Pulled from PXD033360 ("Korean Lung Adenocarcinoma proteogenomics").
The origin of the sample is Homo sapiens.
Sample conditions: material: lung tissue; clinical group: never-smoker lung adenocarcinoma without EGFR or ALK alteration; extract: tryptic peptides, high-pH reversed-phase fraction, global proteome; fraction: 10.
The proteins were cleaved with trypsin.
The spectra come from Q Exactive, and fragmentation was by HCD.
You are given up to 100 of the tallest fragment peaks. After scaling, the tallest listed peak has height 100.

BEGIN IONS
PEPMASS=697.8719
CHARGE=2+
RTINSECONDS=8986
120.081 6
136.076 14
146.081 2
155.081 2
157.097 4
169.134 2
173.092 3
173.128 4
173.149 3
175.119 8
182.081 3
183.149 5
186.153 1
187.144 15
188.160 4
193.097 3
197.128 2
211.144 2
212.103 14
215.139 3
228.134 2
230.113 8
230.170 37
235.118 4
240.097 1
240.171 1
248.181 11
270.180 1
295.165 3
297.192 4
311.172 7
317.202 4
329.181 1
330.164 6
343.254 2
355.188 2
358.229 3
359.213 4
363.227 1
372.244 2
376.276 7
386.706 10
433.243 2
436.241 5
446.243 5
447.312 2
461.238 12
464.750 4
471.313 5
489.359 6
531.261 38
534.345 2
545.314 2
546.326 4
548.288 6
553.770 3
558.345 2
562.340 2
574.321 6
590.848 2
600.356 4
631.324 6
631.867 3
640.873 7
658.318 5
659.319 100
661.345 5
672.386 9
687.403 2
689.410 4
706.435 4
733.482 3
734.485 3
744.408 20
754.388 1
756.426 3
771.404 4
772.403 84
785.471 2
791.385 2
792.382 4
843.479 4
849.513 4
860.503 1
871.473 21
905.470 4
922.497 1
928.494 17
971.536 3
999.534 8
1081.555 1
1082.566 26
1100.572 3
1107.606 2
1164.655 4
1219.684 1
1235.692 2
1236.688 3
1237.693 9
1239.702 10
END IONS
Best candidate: [TMT6plex]-EGDQIVGATIY
P(correct): 0.99
Molecular formula: C59[13C]4H100N13[15N]O21
Error: +0.0 ppm
Backbone bonds with an ion: 9 of 10
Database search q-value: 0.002
From protein: Neuroblast differentiation-associated protein AHNAK (AHNAK, Q09666)
Protein's organism: Homo sapiens
Neutral mass: 1393.729 Da
Termini: one end was not made by the enzyme
Fragment ions: 659.319: b4, 772.403: b5, 531.261: b3, 230.170: intact tag, 1082.566: b9-H2O, 871.473: b6, 744.408: a5, 928.494: b7, 187.144: TI-CO internal, 212.103: GAT-H2O internal, 136.076: immonium Y, 999.534: b8, 230.113: GAT internal, 631.324: a4, 843.479: a6, 157.097: VG internal, 359.213: b1, 182.081: y1, 1100.572: b9, 971.536: a8, 215.139: TI internal, 295.165: y2, 173.092: AT internal, 228.134: VGA internal, 155.081: AT-H2O internal, 197.128: TI-H2O internal, 270.180: IVG internal, 329.181: VGAT internal, 754.388: b5-H2O